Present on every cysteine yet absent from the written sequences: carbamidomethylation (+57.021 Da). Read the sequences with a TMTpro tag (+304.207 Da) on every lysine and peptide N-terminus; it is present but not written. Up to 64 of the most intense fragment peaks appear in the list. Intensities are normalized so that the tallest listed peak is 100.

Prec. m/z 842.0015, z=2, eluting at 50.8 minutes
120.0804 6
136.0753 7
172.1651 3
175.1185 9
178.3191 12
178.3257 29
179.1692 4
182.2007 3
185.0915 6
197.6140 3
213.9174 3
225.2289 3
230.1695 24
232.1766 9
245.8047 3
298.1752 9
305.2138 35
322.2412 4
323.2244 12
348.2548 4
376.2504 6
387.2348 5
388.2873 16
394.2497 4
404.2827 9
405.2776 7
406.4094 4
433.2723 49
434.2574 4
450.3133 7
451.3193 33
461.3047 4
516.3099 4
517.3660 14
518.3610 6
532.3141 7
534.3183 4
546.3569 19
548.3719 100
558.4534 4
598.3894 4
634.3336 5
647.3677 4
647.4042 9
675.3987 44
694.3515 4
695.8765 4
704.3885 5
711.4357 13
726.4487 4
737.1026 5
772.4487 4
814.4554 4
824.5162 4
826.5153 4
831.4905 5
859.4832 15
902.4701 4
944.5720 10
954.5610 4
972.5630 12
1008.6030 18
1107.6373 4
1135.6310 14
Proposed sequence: QIEPSLYPK - very strong, 99%
Modifications: only the fixed ones
Molecular formula: C66[13C]14H129N13[15N]4O21
Theoretical neutral mass: 1681.9900 Da
Intensity explained: 61%
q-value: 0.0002
Precursor neutral mass: 1681.988 Da
Stretches of unproven order: none
Peak identities:
ion	m/z
y1	451.3193
y2	548.3719
y3	711.4357
y4	824.5162
y6	1008.6030
b1	433.2723
b2	546.3569
b3	675.3987
b4	772.4487
b5	859.4832
b6	972.5630
b7	1135.6310
b6-H2O	954.5610
a1	405.2776
a2	518.3610
a3	647.4042
a5	831.4905
a6	944.5720
a7	1107.6373
int PS	185.0915
int PSL	298.1752
imm. Y	136.0753
tag ion	305.2138

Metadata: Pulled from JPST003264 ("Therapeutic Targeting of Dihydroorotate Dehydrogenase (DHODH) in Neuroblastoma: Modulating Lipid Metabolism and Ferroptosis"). Source species: Homo sapiens. The proteins had been digested by trypsin. Acquisition details: instrument Orbitrap Fusion Lumos, fragmentation HCD.